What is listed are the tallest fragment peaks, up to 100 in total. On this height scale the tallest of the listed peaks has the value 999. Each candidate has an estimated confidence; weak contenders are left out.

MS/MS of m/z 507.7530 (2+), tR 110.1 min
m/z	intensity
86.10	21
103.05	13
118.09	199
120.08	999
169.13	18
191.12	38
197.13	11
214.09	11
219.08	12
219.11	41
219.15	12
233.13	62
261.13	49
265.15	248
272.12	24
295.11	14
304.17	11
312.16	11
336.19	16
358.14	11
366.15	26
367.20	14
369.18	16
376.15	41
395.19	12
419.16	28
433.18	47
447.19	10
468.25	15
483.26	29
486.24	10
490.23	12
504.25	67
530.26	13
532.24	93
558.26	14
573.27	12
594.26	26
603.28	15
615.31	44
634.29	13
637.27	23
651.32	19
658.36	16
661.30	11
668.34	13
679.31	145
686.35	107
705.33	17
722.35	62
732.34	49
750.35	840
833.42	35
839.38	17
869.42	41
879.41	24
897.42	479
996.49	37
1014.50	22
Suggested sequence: M[Oxidation]LDGVFAFV [secure, 99%]
Chemical formula: C48H71N9O13S
Calculated mass: 1013.4892 Da
Precursor mass error: +2.2 ppm
Share of listed intensity explained: 91%
Cleavages seen: 7 of 8
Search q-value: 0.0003
Precursor neutral mass: 1013.491 Da
Residues the ladder does not order: M1-L2
Ion assignments:
118.09 → y(1)
265.15 → y(2)
336.19 → y(3)
483.26 → y(4)
261.13 → b(2)
376.15 → b(3)
433.18 → b(4)
532.24 → b(5)
679.31 → b(6)
750.35 → b(7)
897.42 → b(8)
197.13 → b(2)-CH4SO
312.16 → b(3)-CH4SO
358.14 → b(3)-H2O
369.18 → b(4)-CH4SO
468.25 → b(5)-CH4SO
615.31 → b(6)-CH4SO
661.30 → b(6)-H2O
686.35 → b(7)-CH4SO
732.34 → b(7)-H2O
833.42 → b(8)-CH4SO
879.41 → b(8)-H2O
233.13 → a(2)
504.25 → a(5)
651.32 → a(6)
722.35 → a(7)
869.42 → a(8)
1014.50 → p
191.12 → FA-CO internal
219.11 → FA internal
272.12 → DGV internal
304.17 → GVF internal
86.10 → immonium L/I
120.08 → immonium F

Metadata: The sample was sourced from Homo sapiens. The spectra come from peptides that were not subjected to protease digestion. MS instrument: Orbitrap Fusion.